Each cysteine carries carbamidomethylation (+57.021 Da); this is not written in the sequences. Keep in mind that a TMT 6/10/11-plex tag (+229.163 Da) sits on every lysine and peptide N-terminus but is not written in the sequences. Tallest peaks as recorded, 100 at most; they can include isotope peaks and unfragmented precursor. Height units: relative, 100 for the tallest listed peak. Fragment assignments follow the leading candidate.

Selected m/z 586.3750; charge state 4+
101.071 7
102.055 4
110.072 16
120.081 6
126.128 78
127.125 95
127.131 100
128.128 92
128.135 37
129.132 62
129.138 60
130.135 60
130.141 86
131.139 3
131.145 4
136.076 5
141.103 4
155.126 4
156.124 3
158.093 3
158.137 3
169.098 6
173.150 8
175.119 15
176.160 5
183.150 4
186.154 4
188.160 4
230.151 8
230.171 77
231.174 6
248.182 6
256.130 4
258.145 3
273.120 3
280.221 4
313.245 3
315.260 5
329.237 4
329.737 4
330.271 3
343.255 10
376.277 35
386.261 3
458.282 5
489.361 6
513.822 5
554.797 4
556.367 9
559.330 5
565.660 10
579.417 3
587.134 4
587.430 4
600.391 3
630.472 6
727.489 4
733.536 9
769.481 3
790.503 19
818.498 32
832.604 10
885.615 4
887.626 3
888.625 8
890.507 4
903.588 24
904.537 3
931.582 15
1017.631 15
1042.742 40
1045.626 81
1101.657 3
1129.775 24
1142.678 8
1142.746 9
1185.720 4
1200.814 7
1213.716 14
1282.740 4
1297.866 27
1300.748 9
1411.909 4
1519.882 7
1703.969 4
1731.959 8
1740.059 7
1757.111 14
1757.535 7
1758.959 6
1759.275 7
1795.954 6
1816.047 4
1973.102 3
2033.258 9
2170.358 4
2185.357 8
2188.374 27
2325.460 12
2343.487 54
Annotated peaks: [(376.28, "y1"), (733.54, "y2"), (832.60, "y3"), (1042.74, "y5"), (1129.78, "y6"), (1200.81, "y7"), (1297.87, "y8"), (1411.91, "y9"), (329.74, "b2^2+"), (818.50, "b3"), (931.58, "b4"), (1045.63, "b5"), (1142.68, "b6"), (1213.72, "b7"), (1300.75, "b8"), (1282.74, "b8-18"), (630.47, "a2"), (790.50, "a3"), (903.59, "a4"), (1017.63, "a5"), (1185.72, "a7"), (256.13, "int(PAS)"), (230.17, "whole tag"), (126.13, "tag reporter"), (127.13, "tag reporter"), (127.13, "tag reporter"), (128.13, "tag reporter"), (128.14, "tag reporter"), (129.13, "tag reporter"), (129.14, "tag reporter"), (130.14, "tag reporter"), (130.14, "tag reporter"), (131.14, "tag reporter"), (131.15, "tag reporter"), (231.17, "whole tag iso1")]
Possible peptides:
* KACLNPASPIVKK [99%]
Molecular formula: C95[13C]16H192N22[15N]4O25S | Theoretical neutral mass: 2341.4691 Da | Protein match: Growth-regulated alpha protein (CXCL1, P09341) | Residues: 83-95 | Organism: Homo sapiens | Measured neutral mass: 2341.471 Da | Residues whose order the peaks leave open: K1-A2, P9-I10

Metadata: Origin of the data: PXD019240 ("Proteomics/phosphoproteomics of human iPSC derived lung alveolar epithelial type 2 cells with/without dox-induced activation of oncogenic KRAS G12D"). Organism of origin: Homo sapiens. Conditions of this sample: strain: iPSC line with NKX2-1 GFP and SFTPC tdTomato reporters; material: iPSC-derived alveolar epithelial type 2 cells; genotype: doxycycline-inducible KRAS G12D in AAVS1; extract: whole proteome; tmt mix: doxycycline vs vehicle. Protease used: trypsin. Spectrometer: Q Exactive HF-X. Processing: isotope clusters collapsed and converted to charge 1; other peaks left as measured.